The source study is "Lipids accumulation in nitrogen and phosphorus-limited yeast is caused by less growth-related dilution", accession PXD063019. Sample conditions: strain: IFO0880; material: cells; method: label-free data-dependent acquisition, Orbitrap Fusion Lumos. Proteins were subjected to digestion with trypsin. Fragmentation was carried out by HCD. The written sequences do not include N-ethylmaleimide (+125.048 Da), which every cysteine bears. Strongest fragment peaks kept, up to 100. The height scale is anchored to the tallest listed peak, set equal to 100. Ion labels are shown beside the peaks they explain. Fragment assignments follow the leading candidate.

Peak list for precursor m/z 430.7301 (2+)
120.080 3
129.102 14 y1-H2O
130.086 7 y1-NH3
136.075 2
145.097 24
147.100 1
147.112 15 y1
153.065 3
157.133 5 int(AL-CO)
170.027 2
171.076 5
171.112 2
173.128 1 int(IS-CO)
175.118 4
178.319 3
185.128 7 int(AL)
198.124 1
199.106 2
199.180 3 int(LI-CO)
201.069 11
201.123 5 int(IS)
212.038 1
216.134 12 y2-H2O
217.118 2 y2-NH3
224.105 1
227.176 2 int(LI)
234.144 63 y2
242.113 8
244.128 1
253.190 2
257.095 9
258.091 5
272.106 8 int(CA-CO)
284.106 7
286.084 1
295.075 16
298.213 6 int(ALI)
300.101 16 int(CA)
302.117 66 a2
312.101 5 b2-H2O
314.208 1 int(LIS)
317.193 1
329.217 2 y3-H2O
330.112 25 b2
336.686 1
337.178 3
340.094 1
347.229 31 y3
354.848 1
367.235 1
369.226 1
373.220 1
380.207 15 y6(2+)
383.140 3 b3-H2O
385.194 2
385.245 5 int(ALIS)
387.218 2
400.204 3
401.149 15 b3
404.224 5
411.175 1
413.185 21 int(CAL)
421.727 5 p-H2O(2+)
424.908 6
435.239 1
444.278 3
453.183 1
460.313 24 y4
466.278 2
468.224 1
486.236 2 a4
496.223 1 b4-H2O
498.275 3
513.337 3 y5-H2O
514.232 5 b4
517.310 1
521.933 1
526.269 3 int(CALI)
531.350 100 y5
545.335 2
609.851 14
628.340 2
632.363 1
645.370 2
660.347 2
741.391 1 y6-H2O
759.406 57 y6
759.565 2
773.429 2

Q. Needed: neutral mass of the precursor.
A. Subtract 1.00728 from the m/z and multiply the result by 2: 859.446 Da.

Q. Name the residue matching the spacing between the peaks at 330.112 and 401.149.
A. The spacing comes out at 71.037. That corresponds to alanine (A), residue mass 71.037.

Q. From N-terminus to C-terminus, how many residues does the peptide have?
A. The peptide is 7 residues long.

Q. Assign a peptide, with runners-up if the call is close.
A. TCALISK
How sure: 0.99

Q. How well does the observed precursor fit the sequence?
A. Error -2.0 ppm vs. calculated m/z 430.7309.

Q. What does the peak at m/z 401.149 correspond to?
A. Ion: b3. m/z: 401.149. Corresponds to the first 3 residues (TCA), charge 1+.